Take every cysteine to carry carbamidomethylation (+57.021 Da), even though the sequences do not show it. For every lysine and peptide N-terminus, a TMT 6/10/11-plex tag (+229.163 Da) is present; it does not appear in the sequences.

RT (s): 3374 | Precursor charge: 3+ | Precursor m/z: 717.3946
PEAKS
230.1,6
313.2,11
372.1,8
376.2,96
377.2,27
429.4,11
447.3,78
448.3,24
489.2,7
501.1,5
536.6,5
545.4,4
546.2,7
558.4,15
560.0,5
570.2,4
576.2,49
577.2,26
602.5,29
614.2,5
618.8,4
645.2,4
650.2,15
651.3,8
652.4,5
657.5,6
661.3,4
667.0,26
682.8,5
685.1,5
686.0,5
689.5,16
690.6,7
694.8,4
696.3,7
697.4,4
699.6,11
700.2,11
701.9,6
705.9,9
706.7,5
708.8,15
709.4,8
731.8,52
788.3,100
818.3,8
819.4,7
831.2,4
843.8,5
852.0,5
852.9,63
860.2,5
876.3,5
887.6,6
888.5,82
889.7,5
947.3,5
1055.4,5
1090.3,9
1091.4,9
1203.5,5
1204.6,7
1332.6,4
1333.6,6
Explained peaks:
376.2	y1 +K
447.3	y2 +A
576.2	y3 +E
689.5	y4 +I
818.3	y5 +E
947.3	y6 +E
650.2	b4
876.3	b6 +PE
489.2	b7 2+ +T
1090.3	b8 +L
1203.5	b9 +L
602.5	b9 2+
1332.6	b10 +E
667.0	b10 2+
731.8	b11 2+ +E
788.3	b12 2+ +I
852.9	b13 2+ +E
429.4	y2-H2O
558.4	y3-H2O
377.2	y1 M+1
448.3	y2 M+1
651.3	b4 M+1
690.6	y4 M+1
Rank 1: MTSTPETLLEEIEAK [99%]
Modified residues: only the fixed ones
Molecular formula: C88[13C]8H162N18[15N]2O32S
Error: +1.2 ppm
Explained intensity: 65%
Bonds covered: 10 of 14
From protein: Regulator of nonsense transcripts 3B (UPF3B, Q9BZI7)
Observed mass: 2149.162 Da

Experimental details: The sample material stems from Homo sapiens. Sample conditions: material: cells (streptavidin-enriched proximity-labeled proteins); genotype: doxycycline-inducible AT1R-APEX overexpression; extract: biotin-streptavidin enrichment; method: TMT multiplexed labeling, Orbitrap. Digestion protease: trypsin. Peptide fragmentation: CID. MS2 resolution: low (0.5 m/z tolerance).